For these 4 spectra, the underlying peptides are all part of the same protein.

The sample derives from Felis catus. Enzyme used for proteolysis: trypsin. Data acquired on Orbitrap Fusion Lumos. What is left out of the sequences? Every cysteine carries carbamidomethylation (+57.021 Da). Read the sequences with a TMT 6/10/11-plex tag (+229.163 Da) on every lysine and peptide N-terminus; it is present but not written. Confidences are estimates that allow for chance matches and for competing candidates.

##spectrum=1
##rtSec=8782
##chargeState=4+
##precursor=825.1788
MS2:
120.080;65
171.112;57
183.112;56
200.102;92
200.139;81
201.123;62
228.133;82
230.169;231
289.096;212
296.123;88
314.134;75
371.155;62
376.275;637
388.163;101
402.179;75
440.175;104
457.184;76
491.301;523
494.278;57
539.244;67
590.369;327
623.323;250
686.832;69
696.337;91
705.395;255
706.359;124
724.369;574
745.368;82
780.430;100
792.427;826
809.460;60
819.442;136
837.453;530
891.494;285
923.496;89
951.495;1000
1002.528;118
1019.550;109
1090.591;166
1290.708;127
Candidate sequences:
  TYETINPTDGSVICQVSLAQVSDVDK - very strong, 99%
Interpreted peaks:
183.112,int(SL-H2O)
200.102,int(AQ)
200.139,int(IN-CO)
201.123,int(SL)
228.133,int(IN)
230.169,tag ion
289.096,int(CQ)
296.123,int(PTD-H2O)
314.134,int(PTD)
371.155,int(PTDG)
376.275,y1+
388.163,int(CQV)
402.179,int(ICQ)
491.301,y2+
494.278,b2+
590.369,y3+
623.323,b3+
705.395,y4+
706.359,b4-H2O+
724.369,b4+
792.427,y5+
809.460,a5+
819.442,b5-H2O+
837.453,b5+
891.494,y6+
923.496,a6+
951.495,b6+
1002.528,y7-NH3+
1019.550,y7+
1090.591,y8+
1290.708,y10+

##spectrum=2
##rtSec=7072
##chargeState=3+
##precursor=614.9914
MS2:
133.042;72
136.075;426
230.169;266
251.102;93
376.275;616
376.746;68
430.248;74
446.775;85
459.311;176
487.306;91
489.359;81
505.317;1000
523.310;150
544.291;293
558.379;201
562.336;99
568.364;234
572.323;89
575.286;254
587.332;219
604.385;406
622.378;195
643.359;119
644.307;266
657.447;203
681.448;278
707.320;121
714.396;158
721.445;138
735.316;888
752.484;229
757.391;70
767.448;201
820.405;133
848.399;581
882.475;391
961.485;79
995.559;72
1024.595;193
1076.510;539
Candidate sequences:
  ESECIIDYVEK - very strong, 99%
Interpreted peaks:
133.042,imm C(cam)
136.075,imm Y
230.169,tag ion
376.275,y1+
487.306,y2-H2O+
505.317,y2+
575.286,b3+
604.385,y3+
707.320,a4+
735.316,b4+
767.448,y4+
820.405,a5+
848.399,b5+
882.475,y5+
961.485,b6+
995.559,y6+
1076.510,b7+

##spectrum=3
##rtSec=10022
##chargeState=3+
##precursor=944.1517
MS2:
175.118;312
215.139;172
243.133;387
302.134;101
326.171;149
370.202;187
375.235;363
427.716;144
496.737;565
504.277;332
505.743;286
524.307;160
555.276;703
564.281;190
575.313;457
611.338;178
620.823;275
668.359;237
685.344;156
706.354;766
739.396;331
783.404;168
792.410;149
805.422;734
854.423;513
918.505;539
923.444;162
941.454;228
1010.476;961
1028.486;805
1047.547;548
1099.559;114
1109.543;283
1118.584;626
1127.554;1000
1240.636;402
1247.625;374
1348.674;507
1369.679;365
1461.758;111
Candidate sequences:
  FFSGADSSVLELTEAELVMAETVR - very strong, 99%
Interpreted peaks:
175.118,y1+
215.139,int(LT)
243.133,int(LE)
302.134,int(TEA)
375.235,y3+
504.277,y4+
524.307,b2+
575.313,y5+
611.338,b3+
668.359,b4+
706.354,y6+
739.396,b5+
805.422,y7+
854.423,b6+
918.505,y8+
923.444,b7-H2O+
941.454,b7+
1010.476,b8-H2O+
1028.486,b8+
1047.547,y9+
1099.559,a9+
1109.543,b9-H2O+
1118.584,y10+
1127.554,b9+
1240.636,b10+
1247.625,y11+
1348.674,y12+
1369.679,b11+
1461.758,y13+

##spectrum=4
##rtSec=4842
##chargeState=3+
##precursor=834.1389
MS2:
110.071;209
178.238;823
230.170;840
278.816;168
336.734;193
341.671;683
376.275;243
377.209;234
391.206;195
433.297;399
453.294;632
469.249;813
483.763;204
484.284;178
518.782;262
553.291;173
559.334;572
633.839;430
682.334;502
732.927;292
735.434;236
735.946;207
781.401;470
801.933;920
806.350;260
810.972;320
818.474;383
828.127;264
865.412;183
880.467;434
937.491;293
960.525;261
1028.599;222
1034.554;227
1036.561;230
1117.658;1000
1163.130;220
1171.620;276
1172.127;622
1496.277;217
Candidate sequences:
  EGHEVVGVFTVPDKDGK - very strong, 99%
Interpreted peaks:
110.071,imm H
230.170,tag ion
341.671,b4++
376.275,y1+
391.206,b5++
433.297,y2+
453.294,y4++
469.249,b7++
518.782,b8++
553.291,b3+
559.334,y6++
633.839,b10-H2O++
682.334,b4+
732.927,y9++
781.401,b5+
810.972,y11++
828.127,parent-H2O+++
880.467,b6+
937.491,b7+
1034.554,b15++
1036.561,b8+
1117.658,y6+

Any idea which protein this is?
10-formyltetrahydrofolate dehydrogenase (ALDH1L1, A0ABI7XFW3).

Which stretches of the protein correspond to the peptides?
EGHEVVGVFTVPDKDGK (22-38), FFSGADSSVLELTEAELVMAETVR (305-328), ESECIIDYVEK (401-411), TYETINPTDGSVICQVSLAQVSDVDK (438-463).

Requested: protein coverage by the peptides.
78/902 residues (9%).